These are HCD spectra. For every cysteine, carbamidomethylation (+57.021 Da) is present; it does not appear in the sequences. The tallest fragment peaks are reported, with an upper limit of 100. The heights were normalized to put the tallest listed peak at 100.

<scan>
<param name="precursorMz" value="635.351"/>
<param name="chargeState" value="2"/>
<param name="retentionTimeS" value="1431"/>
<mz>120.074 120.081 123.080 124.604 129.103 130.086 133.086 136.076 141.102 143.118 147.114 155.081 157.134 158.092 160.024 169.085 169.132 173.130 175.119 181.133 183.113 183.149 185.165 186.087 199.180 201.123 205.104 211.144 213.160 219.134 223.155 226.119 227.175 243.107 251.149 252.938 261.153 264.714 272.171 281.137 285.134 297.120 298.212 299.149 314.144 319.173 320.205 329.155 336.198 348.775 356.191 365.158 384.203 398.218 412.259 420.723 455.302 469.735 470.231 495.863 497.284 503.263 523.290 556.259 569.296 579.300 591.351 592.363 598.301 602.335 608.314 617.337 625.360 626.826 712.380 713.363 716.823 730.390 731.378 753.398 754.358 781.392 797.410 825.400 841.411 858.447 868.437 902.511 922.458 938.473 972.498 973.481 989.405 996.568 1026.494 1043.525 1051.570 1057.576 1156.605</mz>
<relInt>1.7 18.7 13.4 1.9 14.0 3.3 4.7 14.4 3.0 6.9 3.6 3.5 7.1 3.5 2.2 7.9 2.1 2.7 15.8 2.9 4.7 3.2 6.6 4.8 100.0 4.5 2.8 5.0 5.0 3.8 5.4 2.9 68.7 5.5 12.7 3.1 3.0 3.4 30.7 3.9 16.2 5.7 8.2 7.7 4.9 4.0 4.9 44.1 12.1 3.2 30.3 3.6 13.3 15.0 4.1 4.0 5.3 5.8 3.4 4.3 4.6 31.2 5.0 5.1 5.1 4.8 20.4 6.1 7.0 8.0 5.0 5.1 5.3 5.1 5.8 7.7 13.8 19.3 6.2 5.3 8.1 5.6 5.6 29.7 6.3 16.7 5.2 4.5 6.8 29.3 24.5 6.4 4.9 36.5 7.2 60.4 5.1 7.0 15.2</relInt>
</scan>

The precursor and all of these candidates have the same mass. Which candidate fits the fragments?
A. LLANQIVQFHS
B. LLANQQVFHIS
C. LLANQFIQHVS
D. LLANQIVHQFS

B, namely LLANQQVFHIS. The matched b and y ions number 9 for A, 13 for B, 9 for C and 8 for D.

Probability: 99%
Annotated peaks:
immonium F 120.081
AN-CO internal 158.092
AN internal 186.087
a(2) 199.180
y(2)-H2O 201.123
y(2) 219.134
HI-CO internal 223.155
b(2) 227.175
NQ internal 243.107
HI internal 251.149
FH internal 285.134
b(3) 298.212
ANQ internal 314.144
y(3) 356.191
VFH internal 384.203
FHI internal 398.218
b(4) 412.259
y(7)-H2O++ 420.723
VFHI internal 497.284
y(4) 503.263
b(5)-NH3 523.290
y(5) 602.335
y(6)-H2O 712.380
y(6)-NH3 713.363
y(6) 730.390
y(7)-NH3 841.411
y(7) 858.447
y(8) 972.498
y(9)-NH3 1026.494
y(9) 1043.525
b(9) 1051.570
y(10) 1156.605